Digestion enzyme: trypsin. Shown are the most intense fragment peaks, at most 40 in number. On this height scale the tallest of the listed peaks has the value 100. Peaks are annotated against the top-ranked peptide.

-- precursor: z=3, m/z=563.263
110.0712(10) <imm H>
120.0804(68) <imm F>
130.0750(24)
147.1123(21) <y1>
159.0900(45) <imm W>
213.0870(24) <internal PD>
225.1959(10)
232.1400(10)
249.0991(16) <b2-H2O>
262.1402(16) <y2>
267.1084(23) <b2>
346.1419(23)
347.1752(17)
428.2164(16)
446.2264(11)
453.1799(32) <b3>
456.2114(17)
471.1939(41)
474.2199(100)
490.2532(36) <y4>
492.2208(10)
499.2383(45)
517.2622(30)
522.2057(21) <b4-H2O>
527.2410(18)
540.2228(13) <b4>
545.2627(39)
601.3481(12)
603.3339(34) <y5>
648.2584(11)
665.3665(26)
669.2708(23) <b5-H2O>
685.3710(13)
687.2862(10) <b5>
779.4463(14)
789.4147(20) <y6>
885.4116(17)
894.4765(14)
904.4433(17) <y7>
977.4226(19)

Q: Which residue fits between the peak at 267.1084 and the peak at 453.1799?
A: Gap 186.0715: tryptophan (W), residue mass 186.0793.

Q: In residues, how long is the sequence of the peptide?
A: Residues: 13.

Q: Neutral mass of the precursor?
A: The value is 1686.767 Da, the product of (m/z − 1.00728) and 3.

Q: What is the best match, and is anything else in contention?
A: EHWSFPDWIDLDK
Confidence in the match: confident, 99%

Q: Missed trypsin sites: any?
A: Zero missed sites.

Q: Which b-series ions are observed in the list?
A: b2, b3, b4 and b5.

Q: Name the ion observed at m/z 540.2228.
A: The m/z 540.2228 peak is b4, meaning the first 4 residues (EHWS), charge 1+.